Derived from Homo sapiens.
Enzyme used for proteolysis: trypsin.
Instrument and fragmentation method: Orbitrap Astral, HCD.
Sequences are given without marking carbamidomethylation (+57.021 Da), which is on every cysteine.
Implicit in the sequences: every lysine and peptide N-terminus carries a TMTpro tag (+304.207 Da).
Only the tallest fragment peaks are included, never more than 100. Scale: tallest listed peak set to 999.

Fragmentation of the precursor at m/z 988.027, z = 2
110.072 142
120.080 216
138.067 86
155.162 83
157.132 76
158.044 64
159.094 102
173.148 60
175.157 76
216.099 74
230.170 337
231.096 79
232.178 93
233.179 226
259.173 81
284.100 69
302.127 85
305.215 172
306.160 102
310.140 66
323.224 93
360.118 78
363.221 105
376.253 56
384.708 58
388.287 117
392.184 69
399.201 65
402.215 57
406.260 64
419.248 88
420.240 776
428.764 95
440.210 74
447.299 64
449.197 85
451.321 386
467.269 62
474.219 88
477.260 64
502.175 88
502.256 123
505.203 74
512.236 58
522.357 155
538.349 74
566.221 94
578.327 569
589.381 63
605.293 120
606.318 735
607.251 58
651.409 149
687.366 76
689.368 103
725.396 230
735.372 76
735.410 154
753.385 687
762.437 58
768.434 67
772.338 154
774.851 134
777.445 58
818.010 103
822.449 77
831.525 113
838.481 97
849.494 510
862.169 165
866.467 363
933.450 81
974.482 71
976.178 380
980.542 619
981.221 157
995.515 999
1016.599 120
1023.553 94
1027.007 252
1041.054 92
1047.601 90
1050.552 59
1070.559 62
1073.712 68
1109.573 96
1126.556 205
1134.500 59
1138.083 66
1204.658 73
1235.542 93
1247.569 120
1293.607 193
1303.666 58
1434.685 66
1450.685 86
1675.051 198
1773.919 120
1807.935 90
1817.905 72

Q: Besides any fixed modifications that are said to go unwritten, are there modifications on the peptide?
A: Negative.

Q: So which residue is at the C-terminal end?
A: K = lysine.

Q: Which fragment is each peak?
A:
ion	m/z
b5	995.515
b1	420.240
b2	606.318
b3	753.385
y6	980.542
a2	578.327
y5	849.494
y1	451.321
b4	866.467
a3	725.396
immonium F	120.080
b6	1126.556
whole tag	305.215
y2	522.357
y4-NH3	735.410
y3	651.409
immonium W	159.094
a4	838.481
y7	1109.573
int TE	231.096
b3-H2O	735.372
y8-H2O	1204.658

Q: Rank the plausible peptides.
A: DWFIEMPTEAK
How sure: confident

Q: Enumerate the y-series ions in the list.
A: y1, y2, y3, y5, y6 and y7.

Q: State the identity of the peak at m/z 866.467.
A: Ion: b4. m/z: 866.467. Corresponds to the first 4 residues (DWFI), charge 1+.